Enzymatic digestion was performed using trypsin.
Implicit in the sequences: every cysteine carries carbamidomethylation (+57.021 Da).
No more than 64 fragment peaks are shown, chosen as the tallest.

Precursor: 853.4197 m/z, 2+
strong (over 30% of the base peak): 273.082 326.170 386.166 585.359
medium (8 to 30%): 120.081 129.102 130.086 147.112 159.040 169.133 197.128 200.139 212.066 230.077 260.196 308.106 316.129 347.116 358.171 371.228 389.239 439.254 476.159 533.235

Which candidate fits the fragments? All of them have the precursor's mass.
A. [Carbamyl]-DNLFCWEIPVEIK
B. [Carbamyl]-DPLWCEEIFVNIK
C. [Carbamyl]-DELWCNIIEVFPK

Option A: [Carbamyl]-DNLFCWEIPVEIK. Totals of matched b and y ions: 8 for A, 3 for B and 2 for C.

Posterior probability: 90%
Fragment assignments: y1 at 147.11; y2 at 260.20; y3 at 389.24; y5 at 585.36; b1 at 159.04; b2 at 273.08; b3 at 386.17; b4 at 533.24; y1-H2O at 129.10; y1-NH3 at 130.09; y3-H2O at 371.23; a3 at 358.17; internal PV-CO at 169.13; internal PV at 197.13; internal FC at 308.11; internal WE at 316.13; internal PVE at 326.17; internal CW at 347.12; internal EIPV at 439.25; internal CWE at 476.16; Imm-F at 120.08